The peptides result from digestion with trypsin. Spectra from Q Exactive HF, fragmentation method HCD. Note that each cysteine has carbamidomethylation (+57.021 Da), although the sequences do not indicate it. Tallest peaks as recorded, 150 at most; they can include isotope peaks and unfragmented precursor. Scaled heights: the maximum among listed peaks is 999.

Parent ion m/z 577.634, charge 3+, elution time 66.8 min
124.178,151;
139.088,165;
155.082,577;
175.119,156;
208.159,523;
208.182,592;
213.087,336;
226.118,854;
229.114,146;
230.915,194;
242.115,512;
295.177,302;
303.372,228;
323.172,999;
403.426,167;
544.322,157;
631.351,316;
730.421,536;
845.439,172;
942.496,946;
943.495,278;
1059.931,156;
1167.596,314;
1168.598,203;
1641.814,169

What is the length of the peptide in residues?
Number of residues: 16.

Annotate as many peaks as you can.
mz,ion
175.12,y1
544.32,y4
631.35,y5
730.42,y6
845.44,y7
942.50,y8
1167.60,y10
242.12,b2
226.12,internal-GPA
323.17,internal-PQP
943.50,y8 13C
1168.60,y10 13C

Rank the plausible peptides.
[+42.0106]-AQPGPAPQPDVSLQQR
Match confidence: firm
Alternative assignments: none

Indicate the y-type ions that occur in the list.
y1, y4, y5, y6, y7, y8 and y10.